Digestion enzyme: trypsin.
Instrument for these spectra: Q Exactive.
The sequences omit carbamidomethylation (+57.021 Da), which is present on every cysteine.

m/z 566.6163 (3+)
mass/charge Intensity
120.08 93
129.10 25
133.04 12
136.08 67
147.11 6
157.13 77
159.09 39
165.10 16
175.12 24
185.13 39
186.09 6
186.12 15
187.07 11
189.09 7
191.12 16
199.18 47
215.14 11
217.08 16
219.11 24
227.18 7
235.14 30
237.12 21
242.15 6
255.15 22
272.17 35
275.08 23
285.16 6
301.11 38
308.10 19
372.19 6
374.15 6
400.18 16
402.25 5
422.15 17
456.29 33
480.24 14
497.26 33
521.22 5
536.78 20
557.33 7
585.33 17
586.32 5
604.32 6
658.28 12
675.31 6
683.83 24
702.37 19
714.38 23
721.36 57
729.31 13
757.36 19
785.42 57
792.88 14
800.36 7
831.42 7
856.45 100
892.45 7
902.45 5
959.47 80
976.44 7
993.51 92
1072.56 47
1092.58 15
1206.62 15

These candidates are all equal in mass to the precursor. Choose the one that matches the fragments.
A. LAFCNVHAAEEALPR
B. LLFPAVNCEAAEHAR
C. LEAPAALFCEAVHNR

Select A (LAFCNVHAAEEALPR). Matched b and y ions per candidate: 15 for A, 3 for B and 2 for C.

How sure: 0.90
Ions assigned: immonium F = 120.08 | immonium C(cam) = 133.04 | a2 = 157.13 | y1 = 175.12 | b2 = 185.13 | internal AF-28 = 191.12 | internal AF = 219.11 | y2-17 = 255.15 | y2 = 272.17 | internal CN = 275.08 | internal FC = 308.10 | internal CNV = 374.15 | internal FCN = 422.15 | y4 = 456.29 | y9(2+) = 497.26 | internal FCNV = 521.22 | y5 = 585.33 | y12-17(2+) = 675.31 | y12(2+) = 683.83 | y6 = 714.38 | y13(2+) = 757.36 | y7 = 785.42 | y14(2+) = 792.88 | y8 = 856.45 | y9 = 993.51 | y10 = 1092.58 | y11 = 1206.62
Looks chimeric with: ILDANVIGAEHYGVAR/3 at m/z 566.64, with b2 = 227.18 | y4 = 402.25 | y6 = 702.37 | y7 = 831.42 | y8 = 902.45 | y9 = 959.47 | y10 = 1072.56